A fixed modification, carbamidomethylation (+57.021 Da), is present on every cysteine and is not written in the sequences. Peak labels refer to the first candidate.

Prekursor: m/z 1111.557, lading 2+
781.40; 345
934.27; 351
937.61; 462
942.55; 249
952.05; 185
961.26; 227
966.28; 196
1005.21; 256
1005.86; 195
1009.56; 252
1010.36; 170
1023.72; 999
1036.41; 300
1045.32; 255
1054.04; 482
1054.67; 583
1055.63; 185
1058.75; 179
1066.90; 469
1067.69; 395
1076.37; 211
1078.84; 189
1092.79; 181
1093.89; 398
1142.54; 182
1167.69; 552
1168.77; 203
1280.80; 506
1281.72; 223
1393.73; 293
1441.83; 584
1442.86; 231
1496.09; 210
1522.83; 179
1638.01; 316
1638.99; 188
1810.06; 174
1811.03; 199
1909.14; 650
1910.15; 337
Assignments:
ion	m/z
y8	781.40
y9	937.61
y10	1066.90
y11	1167.69
y12	1280.80
y13	1393.73
y14	1522.83
y15	1638.01
y18++	961.26
y19++	1054.04
b8	942.55
b12	1441.83
b16	1810.06
b17	1909.14
b18++	1023.72
y19-H2O++	1045.32
y11 13C	1168.77
y12 13C	1281.72
b12 13C	1442.86
y15 13C	1638.99
b16 13C	1811.03
b17 13C	1910.15
Shortlist:
1. DWGLIDEILTERPAAEVHSA | firm
PTMs: none | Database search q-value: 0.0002 | Taxon: Chlamydomonas reinhardtii | Precursor neutral mass: 2221.099 Da | Order taken from the database: G3-I5, P13-E16, S19-A20

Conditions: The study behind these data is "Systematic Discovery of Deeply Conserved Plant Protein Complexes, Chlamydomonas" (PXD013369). The origin of the sample is Chlamydomonas reinhardtii. Experimental condition: run type: fraction series; strain: UTEX 2337 (cell wall-less); material: whole cells; extract: nuclear extract (CelLytic PN kit); method: size exclusion fractionation (BioSep-SEC-s4000), Orbitrap Fusion; fraction: 27. The digest was prepared with trypsin. Fragments were measured at unit resolution, so match them within 0.5 m/z.